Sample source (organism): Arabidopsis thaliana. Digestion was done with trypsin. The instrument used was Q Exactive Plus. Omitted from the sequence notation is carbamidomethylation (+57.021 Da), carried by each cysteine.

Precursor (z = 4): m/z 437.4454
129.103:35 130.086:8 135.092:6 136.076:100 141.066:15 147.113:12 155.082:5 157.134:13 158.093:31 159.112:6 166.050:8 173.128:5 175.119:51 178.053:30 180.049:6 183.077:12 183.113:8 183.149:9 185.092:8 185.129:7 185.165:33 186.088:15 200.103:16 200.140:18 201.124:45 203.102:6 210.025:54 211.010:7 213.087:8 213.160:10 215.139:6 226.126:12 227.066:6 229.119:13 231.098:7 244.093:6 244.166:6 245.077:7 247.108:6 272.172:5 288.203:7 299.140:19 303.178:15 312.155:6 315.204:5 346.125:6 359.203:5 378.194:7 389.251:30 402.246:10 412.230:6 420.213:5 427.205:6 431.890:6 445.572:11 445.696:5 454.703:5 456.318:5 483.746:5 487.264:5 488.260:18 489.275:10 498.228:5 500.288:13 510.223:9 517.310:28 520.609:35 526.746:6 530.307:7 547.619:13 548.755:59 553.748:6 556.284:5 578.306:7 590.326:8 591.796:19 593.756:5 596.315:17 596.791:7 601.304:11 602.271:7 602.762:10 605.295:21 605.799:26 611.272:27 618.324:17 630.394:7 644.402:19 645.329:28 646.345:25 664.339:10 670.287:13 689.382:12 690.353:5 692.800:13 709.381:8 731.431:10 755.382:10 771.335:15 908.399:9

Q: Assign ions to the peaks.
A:
| m/z | ion |
|---|---|
| 136.08 | imm Y |
| 158.09 | y1-NH3 |
| 175.12 | y1 |
| 183.08 | b2-NH3 |
| 186.09 | y4 3+ |
| 200.10 | b2 |
| 244.09 | int(GGE) |
| 427.21 | y3 |
| 445.70 | y8-H2O 2+ |
| 454.70 | y8 2+ |
| 510.22 | y9-NH3 2+ |
| 602.27 | y11-H2O 2+ |
| 602.76 | y11-NH3 2+ |
| 611.27 | y11 2+ |
| 670.29 | y6 |
| 692.80 | y12 2+ |
| 771.34 | y7 |
| 908.40 | y8 |

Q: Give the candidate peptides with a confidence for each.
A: AQYYGQQHTGGEHDR
Conf.: secure, 99%
Also possible: none found

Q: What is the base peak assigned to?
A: That peak, m/z 136.076, is imm Y: the immonium ion of tyrosine.

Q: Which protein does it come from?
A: Oleosin 18.5 kDa (At4g25140, P29525), residues 149 to 163; the same sequence is also encoded elsewhere (other genes: 1).

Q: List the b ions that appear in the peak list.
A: b2.